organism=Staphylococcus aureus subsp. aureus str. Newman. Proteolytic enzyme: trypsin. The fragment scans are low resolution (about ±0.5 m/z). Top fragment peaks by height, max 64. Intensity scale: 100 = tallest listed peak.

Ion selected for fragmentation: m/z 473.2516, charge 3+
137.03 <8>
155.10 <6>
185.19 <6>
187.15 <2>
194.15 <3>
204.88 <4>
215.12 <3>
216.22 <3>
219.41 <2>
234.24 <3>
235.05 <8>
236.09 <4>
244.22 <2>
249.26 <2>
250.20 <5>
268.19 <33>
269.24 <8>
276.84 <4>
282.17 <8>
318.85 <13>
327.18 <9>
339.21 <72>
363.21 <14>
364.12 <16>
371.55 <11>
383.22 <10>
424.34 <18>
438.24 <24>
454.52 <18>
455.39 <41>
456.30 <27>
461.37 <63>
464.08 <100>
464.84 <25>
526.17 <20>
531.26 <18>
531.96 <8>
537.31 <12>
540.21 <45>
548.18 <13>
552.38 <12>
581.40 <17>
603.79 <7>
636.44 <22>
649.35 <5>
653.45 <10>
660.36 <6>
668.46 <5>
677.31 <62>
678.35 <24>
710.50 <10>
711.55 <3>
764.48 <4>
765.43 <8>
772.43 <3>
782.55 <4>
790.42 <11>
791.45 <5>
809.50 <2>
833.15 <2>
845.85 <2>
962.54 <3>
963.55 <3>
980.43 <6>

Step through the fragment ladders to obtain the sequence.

Precursor neutral mass is 1416.733 Da (m/z 473.2516, charge state 3+).

y series, C-terminal residue first, counted from water plus a proton (19.018):
y 185.19: +166.17 = residues left unassigned
y 282.17: +96.98 = P
y 339.21: +57.04 = G
y 438.24: +99.03 = V
y 552.38: +114.14 = N
y 653.45: +101.07 = T
y 782.55: +129.10 = E
What is left from the last y ion to MH+: 635.19 = residues left unassigned

b ladder, read from the N-terminal end, beginning with a proton (1.007):
b 194.15: +193.14 = residues left unassigned
b 537.31: +343.16 = residues left unassigned
b 636.44: +99.13 = V
b 765.43: +128.99 = E
b 980.43: +215.00 = a gap that fits K/Q + S, or N + T (order open)

These steps get as far as <193.14><343.16>VETNVGP<166.17>, leaving the gaps open.

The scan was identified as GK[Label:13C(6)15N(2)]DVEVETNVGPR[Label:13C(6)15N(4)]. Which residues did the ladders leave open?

193.14 = GK[Label:13C(6)15N(2)] (calculated 193.131)
343.16 = DVE (calculated 343.138)
166.17 = R[Label:13C(6)15N(4)] (calculated 166.109)
Whole peptide: calculated 1416.733 Da, measured 1416.733.

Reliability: very high, 99%
Marked peaks: y1 +R[Label:13C(6)15N(4)] (185.19), y2 +P (282.17), y3 +G (339.21), y4 +V (438.24), y5 +N (552.38), y5²⁺ (276.84), y6 +T (653.45), y6²⁺ (327.18), y7 +E (782.55), y12³⁺ (454.52), b2 +GK[Label:13C(6)15N(2)] (194.15), b3²⁺ +D (155.10), b5 +VE (537.31), b6 +V (636.44), b6²⁺ (318.85), b7 +E (765.43), b9 +TN (980.43), b10²⁺ +V (540.21), y11-H2O²⁺ (603.79), b9-H2O (962.54), b10-H2O²⁺ (531.26)